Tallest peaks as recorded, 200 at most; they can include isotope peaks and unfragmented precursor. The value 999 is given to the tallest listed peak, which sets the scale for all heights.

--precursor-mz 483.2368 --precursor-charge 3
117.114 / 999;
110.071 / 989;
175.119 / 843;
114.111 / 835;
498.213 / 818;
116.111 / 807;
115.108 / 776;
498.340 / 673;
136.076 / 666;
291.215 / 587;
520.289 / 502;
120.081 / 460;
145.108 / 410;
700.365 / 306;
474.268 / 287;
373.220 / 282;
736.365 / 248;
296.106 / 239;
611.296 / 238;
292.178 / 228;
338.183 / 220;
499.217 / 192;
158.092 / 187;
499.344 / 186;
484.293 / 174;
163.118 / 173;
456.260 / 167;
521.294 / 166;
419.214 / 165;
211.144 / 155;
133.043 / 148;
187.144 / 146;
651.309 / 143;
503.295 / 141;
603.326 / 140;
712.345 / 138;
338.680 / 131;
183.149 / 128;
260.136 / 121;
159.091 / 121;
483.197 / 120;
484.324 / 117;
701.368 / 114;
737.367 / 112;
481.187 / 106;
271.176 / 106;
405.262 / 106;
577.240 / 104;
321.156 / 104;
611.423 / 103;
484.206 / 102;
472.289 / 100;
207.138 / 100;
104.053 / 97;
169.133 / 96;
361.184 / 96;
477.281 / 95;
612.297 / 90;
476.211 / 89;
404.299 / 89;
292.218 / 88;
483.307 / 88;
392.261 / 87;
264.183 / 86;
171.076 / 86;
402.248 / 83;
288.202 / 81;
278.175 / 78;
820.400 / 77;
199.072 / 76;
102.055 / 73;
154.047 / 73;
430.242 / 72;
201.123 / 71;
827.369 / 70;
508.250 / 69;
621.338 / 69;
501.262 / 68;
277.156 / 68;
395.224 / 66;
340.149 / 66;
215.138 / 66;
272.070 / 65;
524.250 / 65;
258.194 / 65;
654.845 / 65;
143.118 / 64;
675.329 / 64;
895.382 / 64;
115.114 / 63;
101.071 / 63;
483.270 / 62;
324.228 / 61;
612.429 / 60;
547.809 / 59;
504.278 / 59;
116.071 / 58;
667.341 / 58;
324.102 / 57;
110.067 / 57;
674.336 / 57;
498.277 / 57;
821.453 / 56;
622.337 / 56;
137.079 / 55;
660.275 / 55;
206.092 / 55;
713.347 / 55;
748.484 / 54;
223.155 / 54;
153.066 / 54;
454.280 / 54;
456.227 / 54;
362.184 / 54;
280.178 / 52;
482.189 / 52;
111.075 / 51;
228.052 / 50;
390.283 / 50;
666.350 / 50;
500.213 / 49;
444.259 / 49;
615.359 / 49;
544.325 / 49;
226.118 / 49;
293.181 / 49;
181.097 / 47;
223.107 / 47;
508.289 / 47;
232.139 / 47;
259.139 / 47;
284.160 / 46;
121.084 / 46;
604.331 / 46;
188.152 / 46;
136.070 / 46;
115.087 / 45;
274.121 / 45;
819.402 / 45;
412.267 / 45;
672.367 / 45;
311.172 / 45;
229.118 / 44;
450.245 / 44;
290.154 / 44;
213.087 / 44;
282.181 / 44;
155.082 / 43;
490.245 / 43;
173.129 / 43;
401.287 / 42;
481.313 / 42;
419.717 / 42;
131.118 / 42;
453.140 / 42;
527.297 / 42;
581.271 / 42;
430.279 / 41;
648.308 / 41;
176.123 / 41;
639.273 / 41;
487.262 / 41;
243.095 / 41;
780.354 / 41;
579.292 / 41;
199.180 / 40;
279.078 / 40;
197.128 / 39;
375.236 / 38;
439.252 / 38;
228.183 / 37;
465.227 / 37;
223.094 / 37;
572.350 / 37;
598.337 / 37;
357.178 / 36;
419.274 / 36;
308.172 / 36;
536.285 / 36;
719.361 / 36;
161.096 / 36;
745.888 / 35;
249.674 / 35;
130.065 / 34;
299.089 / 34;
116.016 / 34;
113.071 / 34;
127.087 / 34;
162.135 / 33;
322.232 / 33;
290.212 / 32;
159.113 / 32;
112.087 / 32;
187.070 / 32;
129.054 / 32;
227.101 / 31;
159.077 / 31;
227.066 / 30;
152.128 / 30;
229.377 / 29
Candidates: {"(+144.10)-FLDTDTIC(+57.02)YR": "confident, 99%"}
Calculated mass: 1446.6935 Da
Explained intensity: 44%
Bonds covered: 9 of 9
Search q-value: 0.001
Protein's organism: Mus musculus
Order taken from the database: none
What each peak is: 175.119 y1, 338.183 y2, 498.213 y3, 611.296 y4, 712.345 y5, 827.369 y6, 292.178 b1, 405.262 b2, 520.289 b3, 621.338 b4, 736.365 b5, 158.092 y1-NH3, 321.156 y2-NH3, 481.187 y3-NH3, 603.326 b4-H2O, 819.402 b6-H2O, 264.183 a1, 112.087 R-NH3 immonium, 120.081 F immonium, 133.043 C(cam) immonium, 136.076 Y immonium, 145.108 cleaved tag, 114.111 reporter ion, 115.108 reporter ion, 115.114 reporter ion, 116.111 reporter ion, 117.114 reporter ion, 121.084 F immonium isotope, 137.079 Y immonium isotope, 176.123 y1 isotope, 293.181 b1 isotope, 482.189 y3-NH3 isotope, 499.217 y3 isotope, 521.294 b3 isotope, 604.331 b4-H2O isotope, 612.297 y4 isotope, 622.337 b4 isotope, 713.347 y5 isotope, 737.367 b5 isotope

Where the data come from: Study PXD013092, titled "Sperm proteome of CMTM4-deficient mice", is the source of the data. Source organism: Mus musculus. The sample: material: sperm; itraq mix: Cmtm4 knockout and wild type. enzyme=trypsin. Instrument for these spectra: Q Exactive.